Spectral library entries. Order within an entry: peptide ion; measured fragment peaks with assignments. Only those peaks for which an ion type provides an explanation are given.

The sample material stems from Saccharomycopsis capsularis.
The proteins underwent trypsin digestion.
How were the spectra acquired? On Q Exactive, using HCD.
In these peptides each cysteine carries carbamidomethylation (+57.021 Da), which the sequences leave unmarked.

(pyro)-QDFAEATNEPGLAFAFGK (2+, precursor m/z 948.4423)
120.081 | 100 (immonium F); 374.134 | 93 (b_3); 201.087 | 60 (AE internal); 907.503 | 48 (y_9); 445.170 | 44 (b_4); 204.134 | 34 (y_2); 351.202 | 28 (y_3); 129.102 | 27 (y_1-18);
417.176 | 27 (a_4); 569.305 | 22 (y_5); 422.237 | 20 (y_4); 346.140 | 19 (a_3); 640.340 | 16 (y_6); 173.092 | 12 (AT internal); 147.113 | 12 (y_1); 574.207 | 11 (b_5);
557.308 | 10 (PGLAFA internal); 219.112 | 10 (FA internal); 272.123 | 10 (AEA internal); 186.125 | 9 (y_2-18); 155.081 | 9 (PG internal)
Reliability: very strong, 99%

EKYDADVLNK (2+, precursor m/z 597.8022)
129.102 | 100 (y_1-18); 240.133 | 40 (b_2-18); 261.154 | 21 (y_2); 937.452 | 16 (y_8); 147.112 | 16 (y_1); 774.389 | 9 (y_7); 136.075 | 9 (immonium Y); 473.305 | 9 (y_4);
130.086 | 9 (y_1-17); 374.238 | 9 (y_3); 244.128 | 9 (y_2-17); 302.096 | 6 (DAD internal); 258.145 | 6 (b_2); 421.205 | 6 (b_3); 401.165 | 6 (DADV internal); 403.194 | 5 (b_3-18);
588.330 | 5 (y_5); 704.280 | 4 (b_6-18); 518.223 | 4 (b_4-18); 659.365 | 4 (y_6)
Reliability: very strong, 99%

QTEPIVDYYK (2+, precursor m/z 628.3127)
136.075 | 100 (immonium Y); 183.149 | 87 (PI-28 internal); 147.112 | 67 (y_1); 897.474 | 59 (y_7); 102.055 | 55 (immonium E); 687.330 | 54 (y_5); 588.260 | 43 (y_4); 473.237 | 42 (y_3);
449.238 | 41 (y_7(2+)); 211.144 | 40 (PI internal); 212.102 | 37 (b_2-18); 341.144 | 36 (b_3-18); 129.102 | 36 (y_1-18); 310.176 | 33 (y_2); 213.086 | 32 (b_2-17); 130.086 | 32 (y_1-17);
765.373 | 29 (b_7-18); 425.240 | 29 (PIVD internal); 619.309 | 26 (precursor-18(2+)); 230.112 | 26 (b_2); 800.421 | 25 (y_6); 378.166 | 20 (VDY internal); 202.118 | 15 (a_2); 101.071 | 13 (a_1);
227.102 | 11 (EP internal); 928.441 | 11 (b_8-18); 439.182 | 9 (b_4-17); 551.283 | 9 (b_5-18); 328.185 | 8 (IVD internal); 1026.503 | 8 (y_8); 359.155 | 7 (b_3)
Reliability: very strong, 99%

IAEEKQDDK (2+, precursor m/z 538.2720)
157.133 | 100 (a_2); 185.128 | 95 (b_2); 633.328 | 76 (y_5); 762.365 | 65 (y_6); 891.415 | 64 (y_7); 962.444 | 30 (y_8); 129.102 | 29 (y_1-18); 102.055 | 24 (immonium E);
314.168 | 19 (b_3); 443.212 | 15 (b_4); 873.403 | 14 (y_7-18); 147.111 | 11 (y_1); 317.166 | 11 (y_5(2+))
Reliability: strong, 90%